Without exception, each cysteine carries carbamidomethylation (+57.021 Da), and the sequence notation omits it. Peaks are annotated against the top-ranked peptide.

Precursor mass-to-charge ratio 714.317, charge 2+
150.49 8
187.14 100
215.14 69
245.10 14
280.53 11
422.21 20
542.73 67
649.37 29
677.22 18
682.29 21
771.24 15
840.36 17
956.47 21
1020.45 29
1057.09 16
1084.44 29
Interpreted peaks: 422.21: y3, 682.29: y5, 840.36: y7, 1084.44: y9, 542.73: y9(2+), 215.14: b2, 1020.45: y9-CH4SO, 187.14: a2, 245.10: internal-PM[Oxidation]
Candidates, best first:
1. TLEPM[Oxidation]SAEMM[Oxidation]QK (0.70)
2. TLEPM[Oxidation]SAEM[Oxidation]MQK (0.20)
The site of the modification is ambiguous.
Species: Bdellovibrio bacteriovorus

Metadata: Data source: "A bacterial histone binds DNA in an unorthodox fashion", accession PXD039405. Conditions of this sample: organism: Bdellovibrio bacteriovorus; material: cells; extract: whole cell extract; method: Q Exactive, HCD, 120 min gradient. Digestion was done with trypsin. Ion dissociation was performed by HCD.